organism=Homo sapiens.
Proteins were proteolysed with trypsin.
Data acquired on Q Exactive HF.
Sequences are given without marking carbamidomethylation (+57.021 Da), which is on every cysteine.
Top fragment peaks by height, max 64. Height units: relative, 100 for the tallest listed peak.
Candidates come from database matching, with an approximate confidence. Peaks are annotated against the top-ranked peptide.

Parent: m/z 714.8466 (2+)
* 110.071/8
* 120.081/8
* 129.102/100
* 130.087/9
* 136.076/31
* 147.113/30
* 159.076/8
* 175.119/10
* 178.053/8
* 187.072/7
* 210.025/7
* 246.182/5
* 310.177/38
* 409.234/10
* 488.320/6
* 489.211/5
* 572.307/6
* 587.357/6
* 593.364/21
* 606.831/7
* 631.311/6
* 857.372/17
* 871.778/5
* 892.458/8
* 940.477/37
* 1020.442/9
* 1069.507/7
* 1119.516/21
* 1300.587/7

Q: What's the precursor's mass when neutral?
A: From (m/z − 1.00728) × 2 we get 1427.679 Da.

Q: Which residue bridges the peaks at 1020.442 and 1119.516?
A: That is a gap of 99.074, so it matches valine (V) (residue mass 99.068).

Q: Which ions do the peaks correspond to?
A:
y1 147.113
y2 310.177
y4 572.307
y8 940.477
y11 1300.587
b4 489.211
b8 857.372
b9 1020.442
b10 1119.516
y1-H2O 129.102
y1-NH3 130.087
PGVDYV internal 631.311
imm(Y) 136.076

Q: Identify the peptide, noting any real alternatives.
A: KACEPGVDYVYK
Assignment confidence: confident

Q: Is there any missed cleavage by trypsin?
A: 1; cleavage was missed after K1.

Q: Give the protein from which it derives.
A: Complement C3 (C3, P01024), residues 1535 to 1546; number of other genes with the same peptide: 1.

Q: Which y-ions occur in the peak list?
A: y1, y2, y4, y8 and y11.